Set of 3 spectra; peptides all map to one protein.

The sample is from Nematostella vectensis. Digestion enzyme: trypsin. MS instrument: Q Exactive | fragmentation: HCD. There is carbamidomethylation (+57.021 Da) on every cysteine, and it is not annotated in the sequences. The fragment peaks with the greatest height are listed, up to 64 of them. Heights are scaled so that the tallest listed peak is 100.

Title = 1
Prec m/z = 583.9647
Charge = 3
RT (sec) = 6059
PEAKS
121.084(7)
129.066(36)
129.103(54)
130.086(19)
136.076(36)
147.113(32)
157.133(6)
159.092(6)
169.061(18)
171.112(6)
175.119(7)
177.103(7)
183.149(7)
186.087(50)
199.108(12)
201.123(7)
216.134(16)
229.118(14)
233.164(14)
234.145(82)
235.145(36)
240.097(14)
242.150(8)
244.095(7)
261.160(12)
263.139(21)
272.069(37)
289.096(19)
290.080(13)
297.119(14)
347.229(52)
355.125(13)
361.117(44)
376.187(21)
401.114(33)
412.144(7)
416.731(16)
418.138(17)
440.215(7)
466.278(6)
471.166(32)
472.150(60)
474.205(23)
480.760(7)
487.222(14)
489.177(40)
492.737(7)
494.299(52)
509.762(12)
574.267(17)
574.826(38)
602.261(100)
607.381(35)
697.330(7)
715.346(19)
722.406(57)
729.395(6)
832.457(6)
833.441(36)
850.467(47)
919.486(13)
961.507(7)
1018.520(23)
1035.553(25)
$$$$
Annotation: 147.11 -> y1, 234.15 -> y2, 347.23 -> y3, 494.30 -> y4, 607.38 -> y5, 722.41 -> y6, 850.47 -> y7, 1035.55 -> y9, 289.10 -> b2, 418.14 -> b3, 489.18 -> b4, 602.26 -> b5, 715.35 -> b6, 129.10 -> y1-H2O, 130.09 -> y1-NH3, 216.13 -> y2-H2O, 832.46 -> y7-H2O, 833.44 -> y7-NH3, 416.73 -> y7-H2O++, 961.51 -> y8-NH3, 480.76 -> y8-H2O++, 1018.52 -> y9-NH3, 509.76 -> y9-NH3++, 272.07 -> b2-NH3, 401.11 -> b3-NH3, 471.17 -> b4-H2O, 472.15 -> b4-NH3, 697.33 -> b6-H2O, 574.27 -> a5, 171.11 -> int(LG), 186.09 -> int(GQ), 201.12 -> int(LS), 229.12 -> int(DL), 233.16 -> int(LF-CO), 244.10 -> int(QD), 261.16 -> int(LF), 290.08 -> int(CE), 361.12 -> int(CEA), 376.19 -> int(DLF), 474.21 -> int(CEAL)
Putative peptide: QCEALLGQQDLFLSK [99%]

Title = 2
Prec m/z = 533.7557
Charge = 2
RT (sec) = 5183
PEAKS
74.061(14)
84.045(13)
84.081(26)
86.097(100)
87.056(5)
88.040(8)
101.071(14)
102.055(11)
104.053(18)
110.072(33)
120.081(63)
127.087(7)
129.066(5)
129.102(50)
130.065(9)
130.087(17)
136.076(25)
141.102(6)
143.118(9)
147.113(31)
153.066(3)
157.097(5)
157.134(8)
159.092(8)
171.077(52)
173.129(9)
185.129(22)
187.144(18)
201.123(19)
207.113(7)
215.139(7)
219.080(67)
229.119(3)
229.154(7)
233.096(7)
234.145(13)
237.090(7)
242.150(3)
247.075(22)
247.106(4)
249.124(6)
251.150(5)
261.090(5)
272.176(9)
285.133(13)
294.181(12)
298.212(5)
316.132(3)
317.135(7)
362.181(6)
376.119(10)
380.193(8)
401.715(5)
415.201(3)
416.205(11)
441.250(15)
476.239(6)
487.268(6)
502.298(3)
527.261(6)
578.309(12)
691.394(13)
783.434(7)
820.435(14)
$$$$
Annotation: 147.11 -> y1, 294.18 -> y2, 441.25 -> y3, 578.31 -> y4, 691.39 -> y5, 820.44 -> y6, 476.24 -> y7++, 247.08 -> b2, 376.12 -> b3, 129.10 -> y1-H2O, 130.09 -> y1-NH3, 401.72 -> y6-H2O++, 88.04 -> a1, 219.08 -> a2, 233.10 -> int(ME-CO), 251.15 -> int(LH), 261.09 -> int(ME), 285.13 -> int(HF), 362.18 -> int(ELH-H2O), 380.19 -> int(ELH), 527.26 -> int(ELHF), 84.05 -> imm E-H2O, 84.08 -> imm K-NH3, 86.10 -> imm L/I, 102.06 -> imm E, 104.05 -> imm M, 110.07 -> imm H, 120.08 -> imm F
Putative peptide: DMELHFFK [99%]

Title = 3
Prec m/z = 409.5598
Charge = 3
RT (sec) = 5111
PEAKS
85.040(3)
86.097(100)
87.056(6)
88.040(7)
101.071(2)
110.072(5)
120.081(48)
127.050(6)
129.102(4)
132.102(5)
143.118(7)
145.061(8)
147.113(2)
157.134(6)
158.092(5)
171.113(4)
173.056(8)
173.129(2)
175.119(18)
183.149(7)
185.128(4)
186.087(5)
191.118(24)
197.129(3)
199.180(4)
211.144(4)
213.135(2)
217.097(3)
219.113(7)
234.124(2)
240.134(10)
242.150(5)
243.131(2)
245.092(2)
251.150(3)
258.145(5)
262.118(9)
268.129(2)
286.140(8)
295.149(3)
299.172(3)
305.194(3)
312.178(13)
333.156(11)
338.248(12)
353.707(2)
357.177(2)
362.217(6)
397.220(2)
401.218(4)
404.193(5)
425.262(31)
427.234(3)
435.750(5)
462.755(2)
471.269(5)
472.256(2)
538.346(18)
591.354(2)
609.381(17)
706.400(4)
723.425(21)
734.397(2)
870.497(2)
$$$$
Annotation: 175.12 -> y1, 312.18 -> y2, 425.26 -> y3, 213.14 -> y3++, 538.35 -> y4, 609.38 -> y5, 305.19 -> y5++, 723.43 -> y6, 362.22 -> y6++, 870.50 -> y7, 435.75 -> y7++, 471.27 -> y8++, 173.06 -> b2, 286.14 -> b3, 357.18 -> b4, 158.09 -> y1-NH3, 295.15 -> y2-NH3, 706.40 -> y6-NH3, 353.71 -> y6-NH3++, 427.23 -> y7-NH3++, 462.76 -> y8-NH3++, 268.13 -> b3-H2O, 88.04 -> a1, 145.06 -> a2, 258.15 -> a3, 143.12 -> int(GL-CO), 157.13 -> int(LA-CO), 171.11 -> int(GL), 185.13 -> int(LA), 186.09 -> int(NA), 191.12 -> int(AF-CO), 219.11 -> int(AF), 234.12 -> int(FN-CO), 242.15 -> int(GLA), 251.15 -> int(IH), 262.12 -> int(FN), 299.17 -> int(NAI), 333.16 -> int(AFN), 404.19 -> int(AFNA), 86.10 -> imm L/I, 87.06 -> imm N, 110.07 -> imm H, 120.08 -> imm F
Putative peptide: DGLAFNAIIHR [99%]

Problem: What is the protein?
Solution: Spectrin beta chain (NEMVEDRAFT_v1g165235, A7S1C0).